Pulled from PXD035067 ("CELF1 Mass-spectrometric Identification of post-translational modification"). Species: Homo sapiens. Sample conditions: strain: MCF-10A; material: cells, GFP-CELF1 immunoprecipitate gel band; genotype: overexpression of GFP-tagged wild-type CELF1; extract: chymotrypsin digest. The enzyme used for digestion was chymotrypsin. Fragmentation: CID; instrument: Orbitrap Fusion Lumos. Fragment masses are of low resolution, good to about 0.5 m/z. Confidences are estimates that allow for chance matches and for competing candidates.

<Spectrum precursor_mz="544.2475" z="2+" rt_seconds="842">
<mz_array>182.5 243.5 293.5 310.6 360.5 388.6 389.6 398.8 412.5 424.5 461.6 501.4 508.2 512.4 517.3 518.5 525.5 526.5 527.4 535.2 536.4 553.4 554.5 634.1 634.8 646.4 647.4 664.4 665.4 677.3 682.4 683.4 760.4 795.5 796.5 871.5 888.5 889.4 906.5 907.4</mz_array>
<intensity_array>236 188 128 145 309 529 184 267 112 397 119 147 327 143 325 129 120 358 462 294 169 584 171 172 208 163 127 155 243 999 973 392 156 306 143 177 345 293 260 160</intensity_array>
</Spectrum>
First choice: EYIEENKY
Probability: 0.99
Calculated monoisotopic mass: 1086.4870 Da | Precursor error: -6.0 ppm | Share of listed intensity explained: 44% | Backbone bonds with an ion: 5 of 7 | Protein match: Heterogeneous nuclear ribonucleoprotein U (HNRNPU, Q00839) | Location: 259-266 | Protein's organism: Homo sapiens | Observed mass: 1086.480 Da | Order not fixed by the main ion series: E1-Y2, N6-K7
Peak identities: 424.5 (y3), 517.3 (b4-H2O), 518.5 (b4-H2O isotope), 553.4 (y4), 554.5 (y4 isotope), 646.4 (b5-H2O), 664.4 (b5), 665.4 (y5-NH3), 682.4 (y5), 683.4 (y5 isotope), 760.4 (b6-H2O), 795.5 (y6), 796.5 (y6 isotope), 888.5 (b7-H2O), 906.5 (b7), 907.4 (b7 isotope)